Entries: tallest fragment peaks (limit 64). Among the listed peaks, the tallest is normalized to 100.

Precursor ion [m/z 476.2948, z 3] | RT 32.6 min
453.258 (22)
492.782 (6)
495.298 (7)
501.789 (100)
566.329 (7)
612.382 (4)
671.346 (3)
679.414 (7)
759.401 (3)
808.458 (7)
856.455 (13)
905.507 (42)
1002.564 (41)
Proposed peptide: LVIVPPELAYGKK
Chance of being right: 0.99
PTMs: none
Molecular formula: C69H115N15O17
Calculated mass: 1425.8595 Da
Precursor error: +2.1 ppm
Share of listed intensity explained: 91%
Bond coverage: 6 of 12
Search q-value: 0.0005
Protein's organism: Arabidopsis thaliana
Precursor neutral mass: 1425.863 Da
Order not fixed by the main ion series: L1-V4, Y10-K13
Marked peaks: 453.258 y8²⁺, 492.782 y9-H2O²⁺, 495.298 y4, 501.789 y9²⁺, 566.329 y5, 679.414 y6, 808.458 y7, 905.507 y8, 1002.564 y9

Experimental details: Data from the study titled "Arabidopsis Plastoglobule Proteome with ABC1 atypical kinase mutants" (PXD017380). Species sampled: Arabidopsis thaliana. Sample conditions: strain: Col-0; time: 2.5 weeks growth; medium: soil, 16 hour photoperiod. The sample was digested using trypsin. The experiment used Q Exactive as its mass spectrometer.